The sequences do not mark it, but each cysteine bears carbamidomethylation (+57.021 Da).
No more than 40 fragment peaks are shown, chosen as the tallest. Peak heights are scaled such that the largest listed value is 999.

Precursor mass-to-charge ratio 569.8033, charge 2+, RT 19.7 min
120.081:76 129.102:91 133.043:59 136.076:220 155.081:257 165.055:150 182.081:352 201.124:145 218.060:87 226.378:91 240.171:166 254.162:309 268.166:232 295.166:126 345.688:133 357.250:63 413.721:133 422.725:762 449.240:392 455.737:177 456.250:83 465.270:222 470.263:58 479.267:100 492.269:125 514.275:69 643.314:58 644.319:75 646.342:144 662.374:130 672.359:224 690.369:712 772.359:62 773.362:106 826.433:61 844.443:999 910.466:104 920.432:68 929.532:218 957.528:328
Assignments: immonium Y 136.076, PG internal 155.081, y1 182.081, b2 254.162, PGI internal 268.166, y2 295.166, b6^2+ 345.688, b8-H2O^2+ 413.721, b8^2+ 422.725, y4 449.240, b9-H2O^2+ 470.263, b9^2+ 479.267, b4 492.269, a6 662.374, b6-H2O 672.359, b6 690.369, b8-H2O 826.433, b8 844.443, a9 929.532, b9 957.528
Peptide call: RPHTPTPGIY
How sure: 99%
Modifications: none
Monoisotopic mass: 1137.5931 Da
Precursor error: -0.9 ppm
Explained intensity: 74%
Cleavages seen: 5 of 9
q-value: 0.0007
Protein: Transformer-2 protein homolog beta (TRA2B, P62995)
Organism: Homo sapiens
Cleavage: one end was not made by the enzyme
Residues whose order the peaks leave open: R1-P2, H3-T4, P5-T6, P7-G8

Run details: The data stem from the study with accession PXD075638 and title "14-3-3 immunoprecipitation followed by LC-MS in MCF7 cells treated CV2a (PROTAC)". Taxonomy: Homo sapiens. Enzyme used for proteolysis: trypsin. Fragmentation by HCD; spectra measured on Orbitrap Exploris 480.